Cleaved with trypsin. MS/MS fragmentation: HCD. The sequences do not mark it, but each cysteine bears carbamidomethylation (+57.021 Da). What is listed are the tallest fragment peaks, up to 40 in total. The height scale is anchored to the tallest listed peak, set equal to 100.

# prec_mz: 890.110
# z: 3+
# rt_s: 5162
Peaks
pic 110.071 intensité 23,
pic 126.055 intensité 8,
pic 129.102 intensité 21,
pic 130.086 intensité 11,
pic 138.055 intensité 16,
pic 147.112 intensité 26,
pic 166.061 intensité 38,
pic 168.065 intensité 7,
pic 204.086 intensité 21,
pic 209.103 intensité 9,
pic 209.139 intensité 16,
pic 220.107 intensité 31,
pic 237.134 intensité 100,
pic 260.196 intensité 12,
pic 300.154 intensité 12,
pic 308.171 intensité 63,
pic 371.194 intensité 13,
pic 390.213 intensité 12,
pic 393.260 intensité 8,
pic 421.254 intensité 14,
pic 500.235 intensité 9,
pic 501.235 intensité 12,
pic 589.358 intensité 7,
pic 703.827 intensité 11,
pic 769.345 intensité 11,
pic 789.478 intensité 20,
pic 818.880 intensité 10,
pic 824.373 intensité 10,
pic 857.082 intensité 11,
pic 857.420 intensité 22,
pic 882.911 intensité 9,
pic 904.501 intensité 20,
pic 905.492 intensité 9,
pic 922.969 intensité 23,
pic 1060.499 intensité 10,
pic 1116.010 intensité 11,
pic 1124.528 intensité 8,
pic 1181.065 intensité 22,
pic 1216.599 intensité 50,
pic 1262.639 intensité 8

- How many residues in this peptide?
  Length: 23 residues.

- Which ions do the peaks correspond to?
  147.112 (y1 +K); 260.196 (y2 +I); 589.358 (y5 +SEL); 789.478 (y7 +TV); 904.501 (y8 +N(deam)); 922.969 (y16^2+); 1060.499 (y18^2+ +CD); 1124.528 (y19^2+ +Q); 1181.065 (y20^2+ +I); 1216.599 (y21^2+ +A); 857.082 (y22^3+ +H); 237.134 (b2 +VH); 308.171 (b3 +A); 421.254 (b4 +I); 824.373 (b7 +QCD); 703.827 (b12^2+); 769.345 (b13^2+ +M); 818.880 (b14^2+ +V); 882.911 (b15^2+ +Q); 129.102 (y1-H2O); 130.086 (y1-NH3); 1116.010 (y19-NH3^2+); 209.139 (a2); 393.260 (a4); 209.103 (internal HA); 110.071 (imm(H)); 857.420 (y22^3+ M+1)

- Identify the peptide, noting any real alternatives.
  VHAIQCDVRDPDMVQN(deam)TVSELIK
Match confidence: high
Not ruled out: -